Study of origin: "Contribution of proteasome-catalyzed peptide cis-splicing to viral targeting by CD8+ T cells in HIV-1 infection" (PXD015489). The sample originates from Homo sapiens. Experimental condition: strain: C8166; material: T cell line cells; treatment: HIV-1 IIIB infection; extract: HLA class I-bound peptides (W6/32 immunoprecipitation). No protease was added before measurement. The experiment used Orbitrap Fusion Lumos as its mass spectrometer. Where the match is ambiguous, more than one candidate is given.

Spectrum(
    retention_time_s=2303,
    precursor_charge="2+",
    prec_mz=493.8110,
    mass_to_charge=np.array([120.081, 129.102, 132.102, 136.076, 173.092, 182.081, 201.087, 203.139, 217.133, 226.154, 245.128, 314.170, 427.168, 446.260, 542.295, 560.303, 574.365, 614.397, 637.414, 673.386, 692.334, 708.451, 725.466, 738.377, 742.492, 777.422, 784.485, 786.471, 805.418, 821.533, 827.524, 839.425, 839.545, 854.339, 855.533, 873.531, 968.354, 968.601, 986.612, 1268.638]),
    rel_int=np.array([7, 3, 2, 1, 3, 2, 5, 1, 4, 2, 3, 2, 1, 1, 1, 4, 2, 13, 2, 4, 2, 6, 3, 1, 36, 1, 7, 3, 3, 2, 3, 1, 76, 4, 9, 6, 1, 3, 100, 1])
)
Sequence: FPKARIAAL
Chance of being right: 99%
PTMs: none; Precursor error: +0.2 ppm; Intensity explained: 77%; Bonds covered: 5 of 8; Residues the ladder does not order: A4-A7
Peak assignments: {"132.10": "y1", "203.14": "y2", "614.40": "y6", "742.49": "y7", "839.55": "y8", "245.13": "b2", "784.49": "b7", "725.47": "y7-NH3", "217.13": "a2", "986.61": "parent", "226.15": "internal-PK", "637.41": "internal-PKARIA", "120.08": "immonium F"}